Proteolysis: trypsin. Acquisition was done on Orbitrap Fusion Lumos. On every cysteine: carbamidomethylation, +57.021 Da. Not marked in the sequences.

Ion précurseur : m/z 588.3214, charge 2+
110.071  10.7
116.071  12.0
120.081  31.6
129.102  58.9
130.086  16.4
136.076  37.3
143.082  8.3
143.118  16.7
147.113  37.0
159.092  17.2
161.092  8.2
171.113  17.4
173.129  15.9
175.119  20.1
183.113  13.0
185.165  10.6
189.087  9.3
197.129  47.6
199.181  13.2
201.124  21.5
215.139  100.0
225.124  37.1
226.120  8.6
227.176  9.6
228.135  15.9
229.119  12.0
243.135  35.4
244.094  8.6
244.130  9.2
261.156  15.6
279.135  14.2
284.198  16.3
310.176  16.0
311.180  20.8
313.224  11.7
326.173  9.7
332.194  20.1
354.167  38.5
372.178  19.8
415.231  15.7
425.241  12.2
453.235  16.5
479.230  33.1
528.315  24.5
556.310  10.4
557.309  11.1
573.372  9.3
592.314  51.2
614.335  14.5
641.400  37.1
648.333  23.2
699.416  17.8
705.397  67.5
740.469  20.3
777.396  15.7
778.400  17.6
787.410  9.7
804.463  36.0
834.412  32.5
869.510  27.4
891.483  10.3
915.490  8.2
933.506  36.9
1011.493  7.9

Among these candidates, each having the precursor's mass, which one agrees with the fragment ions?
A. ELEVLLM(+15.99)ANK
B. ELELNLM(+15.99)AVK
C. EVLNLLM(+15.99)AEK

ELEVLLM(+15.99)ANK, candidate A. Matched b and y ion counts: 11 for A, 5 for B and 2 for C.

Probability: 99%
Peak assignments: 215.14 is a2, 705.40 is y6, 129.10 is y1-H2O, 592.31 is y5, 354.17 is b3-H2O, 225.12 is b2-H2O, 641.40 is y6-CH4SO, 147.11 is y1, 933.51 is y8, 804.46 is y7, 243.14 is b2, 479.23 is y4, 869.51 is y8-CH4SO, 528.32 is y5-CH4SO, 201.12 is internal EV-CO, 740.47 is y7-CH4SO, 332.19 is y3, 372.18 is b3, 453.24 is b4-H2O, 130.09 is y1-NH3, 415.23 is y4-CH4SO, 261.16 is y2, 199.18 is internal LL-CO, 229.12 is internal EV, 227.18 is internal LL, 244.13 is y2-NH3, 915.49 is b8